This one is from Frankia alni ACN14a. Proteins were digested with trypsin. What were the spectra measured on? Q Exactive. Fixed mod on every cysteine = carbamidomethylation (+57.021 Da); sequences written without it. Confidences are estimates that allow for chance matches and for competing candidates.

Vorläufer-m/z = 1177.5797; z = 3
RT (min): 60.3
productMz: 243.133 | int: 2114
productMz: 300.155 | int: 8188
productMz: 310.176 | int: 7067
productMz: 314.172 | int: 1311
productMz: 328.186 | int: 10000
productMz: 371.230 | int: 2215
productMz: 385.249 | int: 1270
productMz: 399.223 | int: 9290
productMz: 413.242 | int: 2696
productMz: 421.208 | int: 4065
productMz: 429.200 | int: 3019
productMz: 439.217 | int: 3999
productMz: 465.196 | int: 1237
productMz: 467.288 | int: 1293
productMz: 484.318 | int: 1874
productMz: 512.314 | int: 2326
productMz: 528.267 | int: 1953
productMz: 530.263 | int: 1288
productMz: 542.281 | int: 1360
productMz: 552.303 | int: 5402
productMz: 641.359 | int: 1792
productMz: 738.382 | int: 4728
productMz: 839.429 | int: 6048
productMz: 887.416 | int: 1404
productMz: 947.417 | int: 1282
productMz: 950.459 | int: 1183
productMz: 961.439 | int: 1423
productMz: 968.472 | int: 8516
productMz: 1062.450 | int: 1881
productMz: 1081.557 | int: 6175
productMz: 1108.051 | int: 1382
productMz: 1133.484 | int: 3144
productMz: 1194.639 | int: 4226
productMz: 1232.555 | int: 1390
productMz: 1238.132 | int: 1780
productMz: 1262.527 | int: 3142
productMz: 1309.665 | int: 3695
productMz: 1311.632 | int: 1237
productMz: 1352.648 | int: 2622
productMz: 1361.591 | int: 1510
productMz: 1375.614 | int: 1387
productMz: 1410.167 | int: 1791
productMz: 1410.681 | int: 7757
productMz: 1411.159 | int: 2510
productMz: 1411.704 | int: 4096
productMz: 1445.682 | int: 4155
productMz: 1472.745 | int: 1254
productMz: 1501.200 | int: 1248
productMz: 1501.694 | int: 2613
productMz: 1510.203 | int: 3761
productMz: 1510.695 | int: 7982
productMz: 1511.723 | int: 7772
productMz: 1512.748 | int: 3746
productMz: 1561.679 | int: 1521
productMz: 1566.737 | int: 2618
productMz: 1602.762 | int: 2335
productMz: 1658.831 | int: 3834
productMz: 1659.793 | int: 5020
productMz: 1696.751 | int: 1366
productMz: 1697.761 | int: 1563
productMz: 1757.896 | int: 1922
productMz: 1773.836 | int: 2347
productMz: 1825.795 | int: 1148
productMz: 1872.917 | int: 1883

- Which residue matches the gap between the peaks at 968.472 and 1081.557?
  For a gap of 113.085, the match is leucine or isoleucine (L/I), with residue mass 113.084.

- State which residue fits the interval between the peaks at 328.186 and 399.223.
  Gap 71.037: alanine (A), residue mass 71.037.

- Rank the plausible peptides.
  VLDALEADNDFLREGDVFTTDLIETWLEYK
Match probability: 0.99
Alternative assignments: n/a

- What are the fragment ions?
  b3 (328.186) | b4 (399.223) | y7 (968.472) | LDA internal (300.155) | y25^2+i (1510.695) | y2 (310.176) | y8 (1081.557) | y6 (839.429) | y4 (552.303) | y28^2 (1659.793) | y5 (738.382) | y9 (1194.639) | y24^2 (1445.682) | y3-H2O (421.208) | y3 (439.217) | y25^2 (1510.203) | y10 (1309.665) | DALE internal (429.200) | LDAL internal (413.242) | y22^2 (1352.648) | y26^2 (1566.737) | y25-NH3^2 (1501.694) | b16 (1773.836) | b28-NH3^2 (1602.762) | b5 (512.314) | a4 (371.230) | LE internal (243.133) | y14 (1757.896) | b17 (1872.917) | b6 (641.359) | y23^2 (1410.167) | y20^2 (1238.132) | b16^2 (887.416) | y18^2 (1108.051) | ALE internal (314.172) | IETW internal (530.263) | b13 (1472.745) | y25-H2O^2 (1501.200) | FTTD internal (465.196) | y7-H2O (950.459)